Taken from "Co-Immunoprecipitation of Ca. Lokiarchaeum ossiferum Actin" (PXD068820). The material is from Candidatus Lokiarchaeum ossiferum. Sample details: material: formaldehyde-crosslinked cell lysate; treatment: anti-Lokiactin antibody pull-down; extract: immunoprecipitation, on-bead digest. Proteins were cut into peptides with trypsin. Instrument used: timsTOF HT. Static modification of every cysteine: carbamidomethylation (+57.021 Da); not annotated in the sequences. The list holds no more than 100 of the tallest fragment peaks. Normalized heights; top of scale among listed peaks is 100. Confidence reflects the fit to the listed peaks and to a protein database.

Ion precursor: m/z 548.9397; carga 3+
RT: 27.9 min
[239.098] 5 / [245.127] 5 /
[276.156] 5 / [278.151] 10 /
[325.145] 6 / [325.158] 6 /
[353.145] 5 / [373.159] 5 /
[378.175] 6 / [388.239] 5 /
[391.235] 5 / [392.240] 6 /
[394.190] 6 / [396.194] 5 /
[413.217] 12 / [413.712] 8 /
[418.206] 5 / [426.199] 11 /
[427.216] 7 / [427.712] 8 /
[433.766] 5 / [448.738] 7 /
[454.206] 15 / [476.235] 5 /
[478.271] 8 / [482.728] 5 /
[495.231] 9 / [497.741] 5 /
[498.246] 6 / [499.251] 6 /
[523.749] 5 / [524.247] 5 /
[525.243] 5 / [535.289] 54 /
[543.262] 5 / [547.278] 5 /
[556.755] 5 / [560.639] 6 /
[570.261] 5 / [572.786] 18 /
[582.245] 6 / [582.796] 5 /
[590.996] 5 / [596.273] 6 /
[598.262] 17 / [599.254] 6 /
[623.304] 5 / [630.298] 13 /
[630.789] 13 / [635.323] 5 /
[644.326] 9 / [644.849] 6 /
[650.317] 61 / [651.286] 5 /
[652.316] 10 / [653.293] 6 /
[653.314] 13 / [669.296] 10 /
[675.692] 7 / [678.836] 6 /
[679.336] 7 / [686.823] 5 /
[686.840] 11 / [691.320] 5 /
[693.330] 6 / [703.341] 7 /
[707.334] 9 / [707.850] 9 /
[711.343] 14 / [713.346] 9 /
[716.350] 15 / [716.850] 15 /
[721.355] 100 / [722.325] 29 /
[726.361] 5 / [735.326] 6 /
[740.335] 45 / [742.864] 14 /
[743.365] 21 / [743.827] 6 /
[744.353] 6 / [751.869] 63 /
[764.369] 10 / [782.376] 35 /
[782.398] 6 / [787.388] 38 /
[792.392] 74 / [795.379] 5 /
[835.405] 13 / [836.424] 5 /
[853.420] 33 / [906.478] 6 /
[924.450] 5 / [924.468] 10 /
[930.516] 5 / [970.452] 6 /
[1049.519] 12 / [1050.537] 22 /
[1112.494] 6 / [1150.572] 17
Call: AAAGSHTGSLAADGSIMK
Estimated probability: 99%
Mods: none | Intensity explained: 58% | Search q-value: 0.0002 | Protein match: Acetate--CoA ligase [ADP-forming] II subunit alpha (NEF87_004163, A0ABY6HWH2) | Species: Candidatus Lokiarchaeum | Observed mass: 1643.797 Da | Order not fixed by the main ion series: G4-S5, M17-K18
Interpreted peaks: 278.151 y2; 391.235 y3; 478.271 y4; 535.289 y5; 650.317 y6; 721.355 y7; 792.392 y8; 1049.519 y11; 1150.572 y12; 644.326 y13^2; 716.350 y15^2; 751.869 y16^2; 787.388 y17^2; 495.231 b6; 596.273 b7; 653.293 b8; 740.335 b9; 853.420 b10; 427.216 b10^2; 924.450 b11; 498.246 b12^2; 703.341 y7-H2O; 635.323 y13-H2O^2; 678.836 y14-H2O^2; 679.336 y14-NH3^2; 707.334 y15-H2O^2; 742.864 y16-H2O^2; 743.365 y16-NH3^2; 722.325 b9-H2O; 835.405 b10-H2O; 418.206 b10-H2O^2; 543.262 precursor-NH3^3; 716.850 y15^2 M+1